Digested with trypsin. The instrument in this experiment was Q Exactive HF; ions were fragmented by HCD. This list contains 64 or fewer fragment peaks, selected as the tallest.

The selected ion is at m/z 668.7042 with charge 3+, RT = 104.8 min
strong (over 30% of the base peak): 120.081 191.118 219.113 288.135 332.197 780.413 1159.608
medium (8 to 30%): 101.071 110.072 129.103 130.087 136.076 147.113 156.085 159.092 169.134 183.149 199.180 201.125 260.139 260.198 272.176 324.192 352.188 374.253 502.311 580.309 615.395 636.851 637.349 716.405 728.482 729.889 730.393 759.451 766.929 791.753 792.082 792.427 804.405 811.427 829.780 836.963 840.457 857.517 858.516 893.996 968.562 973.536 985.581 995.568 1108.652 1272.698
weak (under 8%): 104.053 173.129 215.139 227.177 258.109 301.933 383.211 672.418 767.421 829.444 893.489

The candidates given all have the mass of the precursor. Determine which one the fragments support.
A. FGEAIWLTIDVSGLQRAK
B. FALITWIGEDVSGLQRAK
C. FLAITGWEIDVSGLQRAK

Selected: B, FALITWIGEDVSGLQRAK. b and y ions matched: 8 for A, 18 for B and 12 for C.

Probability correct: 99%
Ions assigned: imm(Q) = 101.071 | imm(F) = 120.081 | y1-18 = 129.103 | y1-17 = 130.087 | y1 = 147.113 | imm(W) = 159.092 | a2 = 191.118 | int(LI-28) = 199.180 | y2-17 = 201.125 | int(IT) = 215.139 | b2 = 219.113 | int(LI) = 227.177 | int(TW-28) = 260.139 | int(TW) = 288.135 | b3 = 332.197 | y3 = 374.253 | y4 = 502.311 | y11^2+ = 580.309 | y5 = 615.395 | y12^2+ = 636.851 | y12^2+ 13C = 637.349 | y6 = 672.418 | y13^2+ = 729.889 | y13^2+ 13C = 730.393 | y7 = 759.451 | y14^2+ = 780.413 | y15^2+ = 836.963 | y8 = 858.516 | y16^2+ = 893.489 | y9 = 973.536 | y11 = 1159.608 | y12 = 1272.698